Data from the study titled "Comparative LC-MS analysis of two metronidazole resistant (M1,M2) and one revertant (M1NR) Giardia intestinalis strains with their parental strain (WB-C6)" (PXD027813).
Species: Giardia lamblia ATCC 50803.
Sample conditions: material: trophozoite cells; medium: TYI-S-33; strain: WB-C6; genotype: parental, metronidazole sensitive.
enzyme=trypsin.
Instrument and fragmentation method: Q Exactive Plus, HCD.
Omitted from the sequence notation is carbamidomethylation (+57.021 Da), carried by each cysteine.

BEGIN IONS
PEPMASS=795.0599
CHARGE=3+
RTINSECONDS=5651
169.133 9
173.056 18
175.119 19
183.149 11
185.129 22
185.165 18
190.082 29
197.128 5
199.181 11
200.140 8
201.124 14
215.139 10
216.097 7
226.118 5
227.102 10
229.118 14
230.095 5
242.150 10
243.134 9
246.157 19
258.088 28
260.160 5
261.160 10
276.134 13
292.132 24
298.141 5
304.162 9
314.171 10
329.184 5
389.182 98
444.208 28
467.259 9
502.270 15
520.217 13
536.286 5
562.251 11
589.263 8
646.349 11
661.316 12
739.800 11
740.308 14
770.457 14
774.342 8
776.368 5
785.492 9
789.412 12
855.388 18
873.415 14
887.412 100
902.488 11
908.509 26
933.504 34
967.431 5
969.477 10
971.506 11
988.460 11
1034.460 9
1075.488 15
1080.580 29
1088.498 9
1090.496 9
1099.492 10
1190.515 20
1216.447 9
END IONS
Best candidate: KGTQLLEYFIDSTPEVEEER
ID confidence: 99%
Molecular formula: C105H163N25O38; Calculated mass: 2382.1591 Da; Precursor mass error: -0.5 ppm; Bonds covered: 10 of 19; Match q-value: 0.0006; Order not shown by the fragments: K1-Y8, P14-E15
Fragment ions: y1+ = 175.119; y2+ = 304.162; y4+ = 562.251; y5+ = 661.316; y7+ = 887.412; y7++ = 444.208; y8+ = 988.460; y9+ = 1075.488; y10+ = 1190.515; b8+ = 933.504; b8++ = 467.259; b9+ = 1080.580